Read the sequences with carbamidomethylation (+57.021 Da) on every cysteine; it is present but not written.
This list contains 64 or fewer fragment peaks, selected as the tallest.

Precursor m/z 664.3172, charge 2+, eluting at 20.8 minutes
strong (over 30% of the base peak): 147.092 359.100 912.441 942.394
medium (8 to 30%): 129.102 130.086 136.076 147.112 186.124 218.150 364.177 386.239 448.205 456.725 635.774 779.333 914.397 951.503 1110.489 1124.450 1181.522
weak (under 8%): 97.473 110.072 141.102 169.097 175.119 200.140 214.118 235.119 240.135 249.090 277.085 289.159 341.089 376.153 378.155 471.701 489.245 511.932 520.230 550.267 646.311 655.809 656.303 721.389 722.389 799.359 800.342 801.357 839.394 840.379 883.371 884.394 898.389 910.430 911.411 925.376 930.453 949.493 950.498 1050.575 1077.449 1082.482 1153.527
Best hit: RETYDNYPAAK (0.99)
PTMs: none | Molecular formula: C58H86N16O20 | Calculated mass: 1326.6204 Da | Precursor mass error: -0.4 ppm | Share of listed intensity explained: 38% | Backbone bonds with an ion: 6 of 10 | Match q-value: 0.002 | Precursor neutral mass: 1326.620 Da | Stretches of unproven order: R1-Y4, D5-N6
Ion assignments:
ion	m/z
y1-18	129.10
y1-17	130.09
immonium Y	136.08
y1	147.11
y2-18	200.14
y2	218.15
internal PAA	240.14
y4	386.24
b7(2+)	471.70
b8(2+)	520.23
b4	550.27
precursor-17(2+)	655.81
b6	779.33
a7	914.40
b7-17	925.38
b7	942.39
b9	1110.49
y10-18	1153.53
b10	1181.52

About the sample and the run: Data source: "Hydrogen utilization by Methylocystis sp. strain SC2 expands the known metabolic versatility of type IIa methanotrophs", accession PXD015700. The sample was obtained from Methylocystis hydrogenophila. Sample conditions: strain: SC2; material: cells. The proteins were cleaved with trypsin. Run on Q Exactive.